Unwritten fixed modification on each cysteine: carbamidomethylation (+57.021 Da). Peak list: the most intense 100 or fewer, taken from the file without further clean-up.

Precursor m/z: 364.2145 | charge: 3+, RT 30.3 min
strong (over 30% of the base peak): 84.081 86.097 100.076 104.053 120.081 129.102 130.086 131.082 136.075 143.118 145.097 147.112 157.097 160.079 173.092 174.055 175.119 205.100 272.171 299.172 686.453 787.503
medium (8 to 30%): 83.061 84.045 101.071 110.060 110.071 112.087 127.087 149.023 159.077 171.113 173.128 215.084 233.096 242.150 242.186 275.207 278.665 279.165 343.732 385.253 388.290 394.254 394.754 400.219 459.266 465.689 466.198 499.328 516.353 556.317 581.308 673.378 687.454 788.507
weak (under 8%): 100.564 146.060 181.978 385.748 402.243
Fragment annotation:
- 147.112: y1+ +K
- 275.207: y2+ +K
- 388.290: y3+ +L
- 516.353: y4+ +Q
- 686.453: y6+ +GL
- 343.732: y6++
- 787.503: y7+ +T
- 394.254: y7++
- 173.092: b2+ +AT
- 129.102: y1-H2O+
- 130.086: y1-NH3+
- 499.328: y4-NH3+
- 385.253: y7-H2O++
- 145.097: a2+
- 299.172: int. GLQ
- 400.219: int. TGLQ
- 84.045: immonium Q-NH3
- 84.081: immonium K-NH3
- 86.097: immonium L/I
- 101.071: immonium Q
- 104.053: immonium M
- 687.454: y6+ isotope
- 788.507: y7+ isotope
Putative IDs:
1) ATMTGLQLKK [0.99]
Monoisotopic mass: 1089.6216 Da | Backbone bonds with an ion: 7 of 9 | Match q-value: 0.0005 | From protein: Uncharacterized protein (DPMN_138165, A0A9D4G6M0)

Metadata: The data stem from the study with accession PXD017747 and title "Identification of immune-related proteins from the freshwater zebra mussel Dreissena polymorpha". Taxon: Dreissena polymorpha. The digestion used trypsin. These spectra were measured on Q Exactive HF.